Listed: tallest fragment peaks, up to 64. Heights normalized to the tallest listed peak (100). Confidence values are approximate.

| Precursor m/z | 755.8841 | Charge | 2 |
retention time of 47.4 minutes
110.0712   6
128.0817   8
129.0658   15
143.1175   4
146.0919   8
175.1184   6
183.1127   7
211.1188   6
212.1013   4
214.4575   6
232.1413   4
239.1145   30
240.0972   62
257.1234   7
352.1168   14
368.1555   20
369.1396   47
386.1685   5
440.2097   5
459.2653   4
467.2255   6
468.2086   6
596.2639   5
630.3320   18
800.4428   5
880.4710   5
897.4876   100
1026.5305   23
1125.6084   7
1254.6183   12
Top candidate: QQEVEPGLGNGGLGR (confidence 0.99)
PTMs: none; Molecular formula: C62H103N21O23; Monoisotopic mass: 1509.7536 Da; Share of listed intensity explained: 79%; Neutral mass: 1509.754 Da; Residues the ladder does not order: G7-L8, G9-N10, G11-L13
Labelled peaks:
175.1184 → y1 +R
232.1413 → y2 +G
459.2653 → y5 +GGL
630.3320 → y7 +GN
800.4428 → y9 +GL
897.4876 → y10 +P
1026.5305 → y11 +E
1125.6084 → y12 +V
257.1234 → b2 +QQ
386.1685 → b3 +E
880.4710 → y10-NH3
239.1145 → b2-H2O
240.0972 → b2-NH3
368.1555 → b3-H2O
369.1396 → b3-NH3
467.2255 → b4-H2O
468.2086 → b4-NH3
596.2639 → b5-H2O

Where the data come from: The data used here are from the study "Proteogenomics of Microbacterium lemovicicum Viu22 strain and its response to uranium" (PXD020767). The origin of the sample is Microbacterium sp. LEw-1055. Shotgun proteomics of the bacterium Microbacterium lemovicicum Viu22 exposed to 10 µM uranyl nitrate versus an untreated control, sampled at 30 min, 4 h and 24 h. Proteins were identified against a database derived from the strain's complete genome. Sample details: strain: Viu22. Enzyme: trypsin. Instrument used: Q Exactive HF.